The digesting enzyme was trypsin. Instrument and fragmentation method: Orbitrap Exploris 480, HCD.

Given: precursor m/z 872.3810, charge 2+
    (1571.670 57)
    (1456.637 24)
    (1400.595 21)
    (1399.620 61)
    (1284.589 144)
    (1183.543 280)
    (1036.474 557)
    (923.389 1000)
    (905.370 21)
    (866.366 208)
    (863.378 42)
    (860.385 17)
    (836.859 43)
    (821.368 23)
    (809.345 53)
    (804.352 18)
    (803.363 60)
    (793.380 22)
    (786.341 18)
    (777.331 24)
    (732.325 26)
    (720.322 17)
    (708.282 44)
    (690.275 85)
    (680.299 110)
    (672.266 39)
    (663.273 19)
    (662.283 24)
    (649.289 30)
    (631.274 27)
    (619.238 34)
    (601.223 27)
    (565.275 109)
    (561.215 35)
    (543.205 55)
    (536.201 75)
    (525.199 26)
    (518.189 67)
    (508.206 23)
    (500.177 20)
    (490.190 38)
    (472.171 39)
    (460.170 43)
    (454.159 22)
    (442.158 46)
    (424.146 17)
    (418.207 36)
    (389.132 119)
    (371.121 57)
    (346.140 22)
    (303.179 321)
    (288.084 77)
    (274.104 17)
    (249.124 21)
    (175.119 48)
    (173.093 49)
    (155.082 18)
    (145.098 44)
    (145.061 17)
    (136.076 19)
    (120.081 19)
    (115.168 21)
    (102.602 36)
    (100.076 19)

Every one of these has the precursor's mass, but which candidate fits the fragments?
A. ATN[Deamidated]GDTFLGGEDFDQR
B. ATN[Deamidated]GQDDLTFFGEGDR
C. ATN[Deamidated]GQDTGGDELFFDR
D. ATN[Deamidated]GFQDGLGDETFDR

The answer is A, ATN[Deamidated]GDTFLGGEDFDQR. Looking at matched b and y ions, we get 21 for A, 8 for B, 7 for C and 7 for D.

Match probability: 0.99
Marked peaks: 120.081 immonium F, 145.098 a(2), 155.082 b(2)-H2O, 173.093 b(2), 175.119 y(1), 249.124 internal-TF, 274.104 internal-TN[Deamidated]G, 288.084 internal-N[Deamidated]GD, 303.179 y(2), 389.132 internal-TN[Deamidated]GD, 418.207 y(3), 442.158 b(5)-H2O, 460.170 b(5), 543.205 b(6)-H2O, 561.215 b(6), 565.275 y(4), 663.273 y(5)-NH3, 680.299 y(5), 690.275 b(7)-H2O, 708.282 b(7), 777.331 y(14)-H2O^2, 786.341 y(14)^2, 793.380 a(8), 803.363 b(8)-H2O, 809.345 y(6), 821.368 b(8), 836.859 y(15)^2, 860.385 b(9)-H2O, 863.378 parent-H2O^2, 866.366 y(7), 905.370 y(8)-H2O, 923.389 y(8), 1036.474 y(9), 1183.543 y(10), 1284.589 y(11), 1399.620 y(12), 1456.637 y(13), 1571.670 y(14)